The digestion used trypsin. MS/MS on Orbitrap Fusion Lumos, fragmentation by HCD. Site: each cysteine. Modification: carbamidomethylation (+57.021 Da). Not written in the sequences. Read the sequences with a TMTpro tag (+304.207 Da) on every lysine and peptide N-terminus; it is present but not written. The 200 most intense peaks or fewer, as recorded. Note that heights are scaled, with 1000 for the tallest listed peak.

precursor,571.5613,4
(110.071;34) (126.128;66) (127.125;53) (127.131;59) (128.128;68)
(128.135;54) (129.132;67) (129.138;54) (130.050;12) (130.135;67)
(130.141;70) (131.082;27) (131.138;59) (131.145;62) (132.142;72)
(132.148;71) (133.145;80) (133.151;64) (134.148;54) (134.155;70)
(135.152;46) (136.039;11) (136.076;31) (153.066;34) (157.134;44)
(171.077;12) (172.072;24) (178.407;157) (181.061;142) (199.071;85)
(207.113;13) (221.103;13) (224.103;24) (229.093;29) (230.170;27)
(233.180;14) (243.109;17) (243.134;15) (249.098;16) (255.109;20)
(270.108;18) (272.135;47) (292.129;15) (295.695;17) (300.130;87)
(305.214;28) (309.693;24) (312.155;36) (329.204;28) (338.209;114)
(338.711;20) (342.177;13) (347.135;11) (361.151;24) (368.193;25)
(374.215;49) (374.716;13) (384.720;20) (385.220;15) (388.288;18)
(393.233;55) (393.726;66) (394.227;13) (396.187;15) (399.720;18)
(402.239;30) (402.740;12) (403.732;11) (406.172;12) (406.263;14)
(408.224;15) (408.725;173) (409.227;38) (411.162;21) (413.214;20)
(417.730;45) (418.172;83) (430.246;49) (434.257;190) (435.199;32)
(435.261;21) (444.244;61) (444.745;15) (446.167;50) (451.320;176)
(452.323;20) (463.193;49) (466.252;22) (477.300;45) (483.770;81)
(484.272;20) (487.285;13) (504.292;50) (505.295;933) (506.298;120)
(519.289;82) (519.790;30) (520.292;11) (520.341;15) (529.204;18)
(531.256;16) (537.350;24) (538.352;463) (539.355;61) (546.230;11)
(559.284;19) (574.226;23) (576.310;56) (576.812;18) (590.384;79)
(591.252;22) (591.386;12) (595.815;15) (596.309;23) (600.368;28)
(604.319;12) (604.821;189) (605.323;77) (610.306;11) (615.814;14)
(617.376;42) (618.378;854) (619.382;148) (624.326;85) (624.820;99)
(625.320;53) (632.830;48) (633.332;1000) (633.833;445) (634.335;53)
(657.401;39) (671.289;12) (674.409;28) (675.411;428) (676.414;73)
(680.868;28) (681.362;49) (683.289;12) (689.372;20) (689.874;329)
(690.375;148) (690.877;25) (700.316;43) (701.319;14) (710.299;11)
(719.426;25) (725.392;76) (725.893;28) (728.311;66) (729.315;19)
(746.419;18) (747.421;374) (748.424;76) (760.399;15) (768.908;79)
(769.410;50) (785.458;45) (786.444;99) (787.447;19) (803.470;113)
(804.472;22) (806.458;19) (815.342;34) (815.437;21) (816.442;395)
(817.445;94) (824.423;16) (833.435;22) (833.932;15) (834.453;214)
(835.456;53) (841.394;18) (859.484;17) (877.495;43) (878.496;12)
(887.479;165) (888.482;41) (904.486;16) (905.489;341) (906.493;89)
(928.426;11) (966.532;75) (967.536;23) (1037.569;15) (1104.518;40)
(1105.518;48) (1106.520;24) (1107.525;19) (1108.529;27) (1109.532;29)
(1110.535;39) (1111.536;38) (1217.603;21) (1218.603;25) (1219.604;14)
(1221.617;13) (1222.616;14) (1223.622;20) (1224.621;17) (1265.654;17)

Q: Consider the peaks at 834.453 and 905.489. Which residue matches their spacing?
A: A gap of 71.036 fits alanine (A), residue mass 71.037.

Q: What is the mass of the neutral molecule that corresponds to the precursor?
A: Evaluating 4 × (m/z − 1.00728) gives 2282.216 Da.

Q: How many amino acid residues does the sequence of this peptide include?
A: The peptide is 16 residues long.

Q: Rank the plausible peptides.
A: EAIESAIGGNAYQHSK
Certainty: confident

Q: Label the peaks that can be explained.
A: y1 +K at 451.320, y2 +S at 538.352, y3 +H at 675.411, y3²⁺ at 338.209, y4 +Q at 803.470, y4²⁺ at 402.239, y5 +Y at 966.532, y5²⁺ at 483.770, y6 +A at 1037.569, y6²⁺ at 519.289, y7²⁺ +N at 576.310, y8²⁺ +G at 604.821, y9 +G at 1265.654, y9²⁺ at 633.332, y10²⁺ +I at 689.874, y11²⁺ +A at 725.392, y12²⁺ +S at 768.908, y13²⁺ +E at 833.435, b1 +E at 434.257, b2 +A at 505.295, b3 +I at 618.378, b4 +E at 747.421, b5 +S at 834.453, b6 +A at 905.489, y2-H2O at 520.341, y3-H2O at 657.401, y3-H2O²⁺ at 329.204, y4-H2O at 785.458, y4-NH3 at 786.444, y4-H2O²⁺ at 393.233, y4-NH3²⁺ at 393.726, y8-H2O²⁺ at 595.815, y8-NH3²⁺ at 596.309, y9-H2O²⁺ at 624.326, y9-NH3²⁺ at 624.820, y10-H2O²⁺ at 680.868, y10-NH3²⁺ at 681.362, y12-NH3²⁺ at 760.399, y13-H2O²⁺ at 824.423, b2-H2O at 487.285, b3-H2O at 600.368, b5-H2O at 816.442, b6-H2O at 887.479, a1 at 406.263, a2 at 477.300, a3 at 590.384, a4 at 719.426, a5 at 806.458, a6 at 877.495, GN internal at 172.072, GGN internal at 229.093, GNA internal at 243.109, IE internal at 243.134, YQ internal at 292.129, GGNA internal at 300.130, IGGN internal at 342.177, GNAY internal at 406.172, immonium H at 110.071, immonium Y at 136.076, tag ion at 305.214, reporter at 126.128, reporter at 127.125, reporter at 127.131, reporter at 128.128, reporter at 128.135, reporter at 129.132, reporter at 129.138, reporter at 130.135, reporter at 130.141, reporter at 131.138, reporter at 131.145, reporter at 132.142, reporter at 132.148, reporter at 133.145, reporter at 133.151, reporter at 134.148, reporter at 134.155, reporter at 135.152, y3²⁺+i at 338.711, y4-NH3²⁺+i at 394.227, y4²⁺+i at 402.740, b1+i at 435.261, y1+i at 452.323, y5²⁺+i at 484.272, b2+i at 506.298, y6²⁺+i at 519.790, y6²⁺+2i at 520.292, y2+i at 539.355, y7²⁺+i at 576.812, a3+i at 591.386, y8²⁺+i at 605.323, b3+i at 619.382, y9-NH3²⁺+i at 625.320, y9²⁺+i at 633.833, y9²⁺+2i at 634.335, y3+i at 676.414, y10²⁺+i at 690.375, y10²⁺+2i at 690.877, y11²⁺+i at 725.893, b4+i at 748.424, y12²⁺+i at 769.410, y4-NH3+i at 787.447, y4+i at 804.472, b5-H2O+i at 817.445, y13²⁺+i at 833.932, b5+i at 835.456, a6+i at 878.496, b6-H2O+i at 888.482, b6+i at 906.493, y5+i at 967.536

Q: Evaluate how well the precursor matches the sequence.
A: Referenced to the computed m/z of 571.5611, the error is +0.4 ppm.

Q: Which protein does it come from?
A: Dynein light chain Tctex-type 1 (DYNLT1, P63172), residues 23 to 38.

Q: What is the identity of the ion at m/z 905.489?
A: The peak at m/z 905.489 is the ion b6, which here means the first 6 residues (EAIESA), charge 1+.